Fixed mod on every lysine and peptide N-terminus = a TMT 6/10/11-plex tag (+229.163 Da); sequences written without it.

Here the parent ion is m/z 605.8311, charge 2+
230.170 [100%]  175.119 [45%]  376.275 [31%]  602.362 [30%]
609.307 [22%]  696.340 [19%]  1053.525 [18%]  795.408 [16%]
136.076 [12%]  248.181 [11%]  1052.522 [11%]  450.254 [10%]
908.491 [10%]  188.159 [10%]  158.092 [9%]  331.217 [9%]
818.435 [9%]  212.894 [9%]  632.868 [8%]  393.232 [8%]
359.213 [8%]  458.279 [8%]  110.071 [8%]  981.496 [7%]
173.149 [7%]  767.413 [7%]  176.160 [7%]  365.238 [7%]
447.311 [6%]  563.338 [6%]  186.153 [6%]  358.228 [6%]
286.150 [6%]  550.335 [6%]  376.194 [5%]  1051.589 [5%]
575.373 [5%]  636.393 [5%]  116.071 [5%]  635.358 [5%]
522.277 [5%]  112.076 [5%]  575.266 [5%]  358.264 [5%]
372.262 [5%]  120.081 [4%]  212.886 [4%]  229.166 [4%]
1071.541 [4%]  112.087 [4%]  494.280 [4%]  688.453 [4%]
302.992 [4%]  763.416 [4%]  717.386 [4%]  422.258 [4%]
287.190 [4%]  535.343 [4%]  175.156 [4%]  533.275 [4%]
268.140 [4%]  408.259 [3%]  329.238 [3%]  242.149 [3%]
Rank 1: YTDSVLQR
Estimated confidence: 99%
Calculated monoisotopic mass: 1209.6556 Da; Share of listed intensity explained: 50%; Bonds covered: 7 of 7; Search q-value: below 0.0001; Organism: Equus caballus; Residues whose order the peaks leave open: none
Assigned peaks: 230.170: whole tag; 175.119: y1; 602.362: y5; 609.307: b3; 696.340: b4; 795.408: b5; 136.076: Imm-Y; 908.491: b6; 158.092: y1-17; 818.435: y7; 393.232: b1; 767.413: a5; 365.238: a1; 286.150: y2-17; 112.087: Imm-R-17; 494.280: b2; 717.386: y6

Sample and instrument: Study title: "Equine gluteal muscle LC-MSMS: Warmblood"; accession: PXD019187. Taxonomy: Equus caballus. The sample: strain: Warmblood; material: gluteus medius muscle; mixed groups: myofibrillar myopathy and control horses in one TMT10 set; extract: RIPA buffer protein extract, tryptic peptides. Protein digestion was performed with trypsin. Run on Q Exactive HF.